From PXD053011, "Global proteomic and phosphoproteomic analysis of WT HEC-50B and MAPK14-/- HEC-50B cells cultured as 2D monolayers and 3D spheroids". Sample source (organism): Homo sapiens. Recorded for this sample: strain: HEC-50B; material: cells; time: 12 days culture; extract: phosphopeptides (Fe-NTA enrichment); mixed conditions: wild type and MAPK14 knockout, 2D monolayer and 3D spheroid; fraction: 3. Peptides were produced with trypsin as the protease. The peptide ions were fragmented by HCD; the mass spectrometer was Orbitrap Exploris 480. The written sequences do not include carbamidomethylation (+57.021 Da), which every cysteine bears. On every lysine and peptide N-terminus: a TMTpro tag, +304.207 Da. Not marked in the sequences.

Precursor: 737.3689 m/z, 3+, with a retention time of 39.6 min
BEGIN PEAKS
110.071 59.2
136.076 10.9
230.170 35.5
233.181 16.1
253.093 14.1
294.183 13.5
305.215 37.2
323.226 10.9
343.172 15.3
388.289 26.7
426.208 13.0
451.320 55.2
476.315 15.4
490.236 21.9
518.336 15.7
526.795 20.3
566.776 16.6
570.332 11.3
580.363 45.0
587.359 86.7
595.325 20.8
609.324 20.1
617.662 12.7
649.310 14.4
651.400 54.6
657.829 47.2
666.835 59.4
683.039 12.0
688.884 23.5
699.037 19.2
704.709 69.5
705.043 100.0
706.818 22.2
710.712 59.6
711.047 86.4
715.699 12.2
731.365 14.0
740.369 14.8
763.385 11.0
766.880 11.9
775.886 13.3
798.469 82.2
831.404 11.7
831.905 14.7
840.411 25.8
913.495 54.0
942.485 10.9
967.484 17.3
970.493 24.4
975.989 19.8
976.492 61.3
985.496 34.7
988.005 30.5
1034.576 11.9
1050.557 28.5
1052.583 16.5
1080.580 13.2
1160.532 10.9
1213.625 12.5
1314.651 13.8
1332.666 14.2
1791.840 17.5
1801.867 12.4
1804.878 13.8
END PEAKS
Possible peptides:
  GRS[+79.9663]PSQYHDFAEK 99%
Modifications: phosphorylation on S3
Monoisotopic mass: 2209.0814 Da
Precursor error: +1.6 ppm
Cleavages seen: 9 of 12
From protein: Transcription factor 20 (TCF20, Q9UGU0)
Protein positions: 1003-1015
Observed mass: 2209.085 Da
Stretches of unproven order: G1-R2, P4-Q6
Identified fragments: 110.07 (Imm-H); 136.08 (Imm-Y); 253.09 (HD internal); 294.18 (b3-H3PO4 2+); 305.22 (cleaved tag); 343.17 (b3 2+); 426.21 (b5-H2O 2+); 451.32 (y1); 490.24 (b6-H2O 2+); 518.34 (b2); 580.36 (y2); 587.36 (b3-H3PO4); 649.31 (b8 2+); 651.40 (y3); 657.83 (b9-H3PO4 2+); 704.71 (parent-H3PO4 3+); 705.04 (parent-H3PO4 3+ isotope); 706.82 (b9 2+); 731.37 (parent-H2O 3+); 763.39 (y10 2+); 766.88 (b11-H3PO4 2+); 798.47 (y4); 831.40 (b12-H3PO4 2+); 831.91 (b12-H3PO4 2+ isotope); 913.50 (y5); 1050.56 (y6); 1213.63 (y7); 1314.65 (b9-H3PO4)